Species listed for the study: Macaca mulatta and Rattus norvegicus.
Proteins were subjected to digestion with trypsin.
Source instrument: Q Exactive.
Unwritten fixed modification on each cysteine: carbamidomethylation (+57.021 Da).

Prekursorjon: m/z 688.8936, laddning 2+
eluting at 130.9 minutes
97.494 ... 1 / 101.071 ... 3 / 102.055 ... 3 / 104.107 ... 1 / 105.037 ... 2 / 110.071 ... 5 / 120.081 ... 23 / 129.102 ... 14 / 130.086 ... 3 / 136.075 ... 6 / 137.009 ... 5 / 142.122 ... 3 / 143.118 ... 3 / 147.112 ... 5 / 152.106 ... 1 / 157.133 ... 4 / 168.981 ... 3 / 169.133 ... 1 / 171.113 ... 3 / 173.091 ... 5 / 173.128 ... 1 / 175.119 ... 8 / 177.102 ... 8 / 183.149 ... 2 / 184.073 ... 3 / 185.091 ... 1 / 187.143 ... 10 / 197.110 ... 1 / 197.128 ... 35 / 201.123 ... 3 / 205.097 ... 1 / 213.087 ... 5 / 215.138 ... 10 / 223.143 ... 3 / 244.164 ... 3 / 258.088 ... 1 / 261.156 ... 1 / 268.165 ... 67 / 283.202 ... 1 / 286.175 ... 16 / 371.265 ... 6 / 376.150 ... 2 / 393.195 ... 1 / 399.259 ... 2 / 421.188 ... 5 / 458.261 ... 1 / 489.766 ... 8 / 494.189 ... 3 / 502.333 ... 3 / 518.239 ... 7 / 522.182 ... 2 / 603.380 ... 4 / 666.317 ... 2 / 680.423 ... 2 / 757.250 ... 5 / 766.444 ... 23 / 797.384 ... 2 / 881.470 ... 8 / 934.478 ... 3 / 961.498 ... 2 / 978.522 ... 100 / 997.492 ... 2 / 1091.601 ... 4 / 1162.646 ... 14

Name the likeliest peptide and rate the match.
LTALPDYTLTLR
How sure: 99%

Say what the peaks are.
175.119 is y1, 502.333 is y4, 603.380 is y5, 766.444 is y6, 881.470 is y7, 978.522 is y8, 489.766 is y8^2+, 1091.601 is y9, 1162.646 is y10, 215.138 is b2, 286.175 is b3, 399.259 is b4, 961.498 is y8-NH3, 197.128 is b2-H2O, 268.165 is b3-H2O, 187.143 is a2, 371.265 is a4, 173.091 is TA internal, 185.091 is PD-CO internal, 213.087 is PD internal, 376.150 is PDY internal, 136.075 is imm Y

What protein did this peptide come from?
Neuroligin-3 (Nlgn3, Q62889, Rattus norvegicus), residues 786 to 797; number of other genes with the same peptide: 2.

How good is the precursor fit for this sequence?
Calculated m/z 688.8928 implies an error of +1.1 ppm.

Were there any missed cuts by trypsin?
No.

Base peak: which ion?
You are looking at y8 at m/z 978.522, which corresponds to the last 8 residues (PDYTLTLR), charge 1+.